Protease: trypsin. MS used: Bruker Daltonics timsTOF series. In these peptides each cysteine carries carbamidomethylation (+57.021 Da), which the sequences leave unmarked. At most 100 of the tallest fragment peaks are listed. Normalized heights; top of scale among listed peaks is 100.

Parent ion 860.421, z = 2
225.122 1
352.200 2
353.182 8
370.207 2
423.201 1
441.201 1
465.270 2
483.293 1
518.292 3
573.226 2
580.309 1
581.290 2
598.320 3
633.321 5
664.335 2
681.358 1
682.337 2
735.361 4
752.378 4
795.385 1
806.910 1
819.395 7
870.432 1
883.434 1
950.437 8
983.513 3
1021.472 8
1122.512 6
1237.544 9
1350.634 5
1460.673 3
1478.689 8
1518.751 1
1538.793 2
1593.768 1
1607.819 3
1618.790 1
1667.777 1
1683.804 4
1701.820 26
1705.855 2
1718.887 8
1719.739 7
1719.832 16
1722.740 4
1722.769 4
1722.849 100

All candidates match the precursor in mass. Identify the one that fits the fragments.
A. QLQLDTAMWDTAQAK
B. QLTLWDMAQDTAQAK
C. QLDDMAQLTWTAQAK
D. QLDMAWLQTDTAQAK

Option: A; peptide: QLQLDTAMWDTAQAK. Matched b and y ions: 12 for A, 3 for B, 3 for C and 5 for D.

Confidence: secure
What each peak is:
518.292  y5
633.321  y6
819.395  y7
950.437  y8
1021.472  y9
1122.512  y10
1237.544  y11
1350.634  y12
1478.689  y13
370.207  b3
483.293  b4
598.320  b5
1460.673  y13-H2O
225.122  b2-NH3
352.200  b3-H2O
353.182  b3-NH3
580.309  b5-H2O
581.290  b5-NH3
681.358  b6-H2O
682.337  b6-NH3
883.434  b8-H2O
1719.832  parent